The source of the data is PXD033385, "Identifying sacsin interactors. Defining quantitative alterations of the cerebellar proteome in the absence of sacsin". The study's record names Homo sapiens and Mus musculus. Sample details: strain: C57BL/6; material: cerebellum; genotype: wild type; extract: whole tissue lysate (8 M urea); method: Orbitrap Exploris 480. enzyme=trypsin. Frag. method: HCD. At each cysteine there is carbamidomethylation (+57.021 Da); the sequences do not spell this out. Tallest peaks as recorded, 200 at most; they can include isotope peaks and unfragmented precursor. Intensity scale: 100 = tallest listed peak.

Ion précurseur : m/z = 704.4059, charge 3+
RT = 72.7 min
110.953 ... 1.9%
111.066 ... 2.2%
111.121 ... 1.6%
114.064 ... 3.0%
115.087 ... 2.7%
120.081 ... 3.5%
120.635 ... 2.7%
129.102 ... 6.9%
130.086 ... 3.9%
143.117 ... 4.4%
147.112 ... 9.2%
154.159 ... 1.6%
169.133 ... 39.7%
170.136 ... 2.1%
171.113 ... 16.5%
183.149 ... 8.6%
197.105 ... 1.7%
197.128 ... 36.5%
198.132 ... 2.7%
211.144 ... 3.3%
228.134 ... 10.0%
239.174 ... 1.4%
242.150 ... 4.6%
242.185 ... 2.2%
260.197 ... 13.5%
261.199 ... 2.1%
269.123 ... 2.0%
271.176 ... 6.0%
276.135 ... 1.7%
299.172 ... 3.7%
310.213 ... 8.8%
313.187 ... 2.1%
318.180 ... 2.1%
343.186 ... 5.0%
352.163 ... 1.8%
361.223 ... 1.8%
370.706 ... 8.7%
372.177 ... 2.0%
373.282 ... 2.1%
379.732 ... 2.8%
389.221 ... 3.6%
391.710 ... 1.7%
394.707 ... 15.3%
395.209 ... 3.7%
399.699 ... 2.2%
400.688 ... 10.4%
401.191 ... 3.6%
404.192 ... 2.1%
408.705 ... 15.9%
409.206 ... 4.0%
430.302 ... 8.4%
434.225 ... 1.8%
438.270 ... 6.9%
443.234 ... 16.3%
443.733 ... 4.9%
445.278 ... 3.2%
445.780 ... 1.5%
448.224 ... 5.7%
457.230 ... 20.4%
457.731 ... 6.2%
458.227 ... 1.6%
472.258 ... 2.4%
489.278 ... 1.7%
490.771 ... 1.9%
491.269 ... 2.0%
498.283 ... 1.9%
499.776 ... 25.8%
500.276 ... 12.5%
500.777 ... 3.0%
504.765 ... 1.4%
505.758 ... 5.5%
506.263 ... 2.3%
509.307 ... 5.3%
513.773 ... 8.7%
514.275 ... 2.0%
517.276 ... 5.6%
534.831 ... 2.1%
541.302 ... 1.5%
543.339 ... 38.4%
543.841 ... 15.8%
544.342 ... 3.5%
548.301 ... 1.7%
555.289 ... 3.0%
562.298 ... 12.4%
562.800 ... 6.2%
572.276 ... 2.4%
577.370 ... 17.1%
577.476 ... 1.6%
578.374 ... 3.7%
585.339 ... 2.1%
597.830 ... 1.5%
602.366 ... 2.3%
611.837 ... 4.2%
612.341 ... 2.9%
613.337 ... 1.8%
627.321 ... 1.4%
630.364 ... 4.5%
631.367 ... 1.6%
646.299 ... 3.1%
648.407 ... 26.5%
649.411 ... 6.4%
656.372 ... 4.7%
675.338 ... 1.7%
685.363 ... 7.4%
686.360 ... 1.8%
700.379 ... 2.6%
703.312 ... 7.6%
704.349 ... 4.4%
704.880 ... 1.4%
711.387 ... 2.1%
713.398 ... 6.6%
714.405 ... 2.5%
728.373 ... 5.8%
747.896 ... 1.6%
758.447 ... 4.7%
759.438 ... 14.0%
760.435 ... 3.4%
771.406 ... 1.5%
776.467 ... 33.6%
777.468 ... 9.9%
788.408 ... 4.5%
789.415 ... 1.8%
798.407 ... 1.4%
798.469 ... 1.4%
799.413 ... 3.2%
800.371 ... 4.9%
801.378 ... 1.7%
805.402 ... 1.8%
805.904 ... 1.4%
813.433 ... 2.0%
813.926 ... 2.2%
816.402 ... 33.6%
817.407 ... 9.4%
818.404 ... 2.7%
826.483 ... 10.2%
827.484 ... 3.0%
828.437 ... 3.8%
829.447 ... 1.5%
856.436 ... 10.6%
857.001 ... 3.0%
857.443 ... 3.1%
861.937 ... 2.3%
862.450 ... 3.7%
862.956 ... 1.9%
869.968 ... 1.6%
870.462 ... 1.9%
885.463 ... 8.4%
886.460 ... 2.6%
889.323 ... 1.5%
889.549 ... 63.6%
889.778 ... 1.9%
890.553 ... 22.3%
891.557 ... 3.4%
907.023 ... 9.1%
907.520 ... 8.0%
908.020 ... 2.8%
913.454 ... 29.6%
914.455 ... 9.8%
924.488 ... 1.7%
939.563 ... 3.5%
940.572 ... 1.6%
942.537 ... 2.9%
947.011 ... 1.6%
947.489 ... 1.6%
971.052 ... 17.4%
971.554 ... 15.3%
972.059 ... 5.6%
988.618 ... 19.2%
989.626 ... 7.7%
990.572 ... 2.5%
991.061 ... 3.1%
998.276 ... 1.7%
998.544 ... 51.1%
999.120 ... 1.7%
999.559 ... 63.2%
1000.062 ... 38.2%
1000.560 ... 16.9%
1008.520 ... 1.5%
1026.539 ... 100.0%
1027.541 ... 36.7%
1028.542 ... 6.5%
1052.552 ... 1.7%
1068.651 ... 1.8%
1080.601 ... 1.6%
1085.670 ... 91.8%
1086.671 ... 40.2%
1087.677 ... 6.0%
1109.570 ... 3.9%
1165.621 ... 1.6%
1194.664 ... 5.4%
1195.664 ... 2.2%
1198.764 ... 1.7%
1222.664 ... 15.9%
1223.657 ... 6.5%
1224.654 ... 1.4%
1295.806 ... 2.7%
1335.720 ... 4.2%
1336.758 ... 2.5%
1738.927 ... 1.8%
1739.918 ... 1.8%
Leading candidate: IGGATERMPIPVIQAFGILK (secure)
Chemical formula: C97H163N25O25S
Calculated monoisotopic mass: 2110.1973 Da
Organism: Mus musculus
Precursor neutral mass: 2110.196 Da
Residues the ladder does not order: T5-R7
Labelled peaks: b10 (1026.539) | y10 (1085.670) | y8 (889.549) | y19(2+) (999.559) | a10 (998.544) | y10 13C (1086.671) | internal PV-CO (169.133) | y10(2+) (543.339) | y19(2+) 13C (1000.062) | b10 13C (1027.541) | internal PV (197.128) | b8 (816.402) | y7 (776.467) | b9 (913.454) | y6 (648.407) | y8 13C (890.553) | b9(2+) (457.230) | y9 (988.618) | y18(2+) (971.052) | y5 (577.370) | y19(2+) 13C2 (1000.560) | b2 (171.113) | b8(2+) (408.705) | b12 (1222.664) | y10(2+) 13C (543.841) | y18(2+) 13C (971.554) | y7-NH3 (759.438) | y2 (260.197) | b11(2+) (562.298) | b3 (228.134) | y7 13C (777.468) | b9 13C (914.455) | b8 13C (817.407) | y1 (147.112) | y16(2+) (907.023) | internal IPV (310.213) | b10(2+) (513.773) | internal PI-CO (183.149) | a9 (885.463) | y4 (430.302) | y16(2+) 13C (907.520) | y9 13C (989.626) | b7 (685.363) | internal PVIQ (438.270) | y1-H2O (129.102) | b12 13C (1223.657) | b10 13C2 (1028.542) | y6 13C (649.411) | b9(2+) 13C (457.731) | b11(2+) 13C (562.800) | y10 13C2 (1087.677) | a4 (271.176) | b9-H2O(2+) (448.224) | y18(2+) 13C2 (972.059) | a12 (1194.664) | internal PVIQA (509.307) | b7(2+) (343.186) | internal PVIQAF (656.372) | internal IQ (242.150) | a8 (788.408) | a2 (143.117) | b12(2+) (611.837) | b8(2+) 13C (409.206) | y1-NH3 (130.086) | b4 (299.172) | y5 13C (578.374) | internal AFGI (389.221) | y10(2+) 13C2 (544.342) | imm(F) (120.081) | y7-NH3 13C (760.435) | y8 13C2 (891.557) | internal PI (211.144) | y8(2+) (445.278) | b12(2+) 13C (612.341) | y17(2+) (942.537) | y16(2+) 13C2 (908.020) | b8 13C2 (818.404) | y12 (1295.806) | internal PV 13C (198.132) | a9 13C (886.460) | b8-H2O(2+) (399.699) | a12 13C (1195.664) | y2-H2O (242.185) | y2 13C (261.199) | y10-NH3(2+) (534.831) | y3 (373.282) | internal PV-CO 13C (170.136) | internal QAFG (404.192) | internal IQA (313.187) | internal FGI (318.180) | b10(2+) 13C (514.275) | internal RMPI (498.283) | b17(2+) 13C (870.462) | y10-NH3 (1068.651) | a8 13C (789.415) | b7 13C (686.360) | b17 (1738.927) | b17 13C (1739.918) | internal AFG (276.135) | y11 (1198.764) | b17(2+) (869.968) | y8(2+) 13C (445.780) | b10-H2O (1008.520) | b12 13C2 (1224.654) | b10-H2O(2+) (504.765)